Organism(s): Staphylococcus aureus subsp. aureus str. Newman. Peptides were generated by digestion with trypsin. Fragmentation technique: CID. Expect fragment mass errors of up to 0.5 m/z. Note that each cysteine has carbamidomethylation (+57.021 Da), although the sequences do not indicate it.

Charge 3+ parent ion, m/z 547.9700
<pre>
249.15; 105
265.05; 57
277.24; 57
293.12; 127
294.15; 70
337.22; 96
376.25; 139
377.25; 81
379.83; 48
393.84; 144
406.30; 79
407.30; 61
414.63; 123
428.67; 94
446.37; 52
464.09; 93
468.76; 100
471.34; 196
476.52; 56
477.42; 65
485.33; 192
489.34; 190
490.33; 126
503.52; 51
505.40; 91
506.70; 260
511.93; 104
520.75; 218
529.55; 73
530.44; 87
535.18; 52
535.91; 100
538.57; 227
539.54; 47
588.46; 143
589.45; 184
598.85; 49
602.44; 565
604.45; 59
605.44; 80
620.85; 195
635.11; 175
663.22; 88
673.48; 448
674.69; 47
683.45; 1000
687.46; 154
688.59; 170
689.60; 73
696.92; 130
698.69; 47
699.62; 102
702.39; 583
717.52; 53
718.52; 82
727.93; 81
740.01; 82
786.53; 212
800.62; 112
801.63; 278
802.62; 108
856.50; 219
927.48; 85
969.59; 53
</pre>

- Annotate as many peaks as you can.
  446.37 y4
602.44 y6 +GV
673.48 y7 +A
337.22 y7++
786.53 y8 +L
393.84 y8++
683.45 y14++
277.24 b2 +YI
856.50 b8
428.67 b8++
969.59 b9 +L
485.33 b9++
520.75 b10++ +A
598.85 b12++ +GV
511.93 b10-H2O++
249.15 a2

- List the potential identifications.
  YIGGHNDVLAGVVTVK
Est. probability: 99%

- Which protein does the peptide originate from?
  homocysteine desulfhydrase (NWMN_0351, A0A0H3KEB2), residues 194 to 209.

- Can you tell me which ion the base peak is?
  The ion y14++ accounts for m/z 683.45: the last 14 residues (GGHNDVLAGVVTVK), charge 2+.

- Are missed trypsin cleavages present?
  None.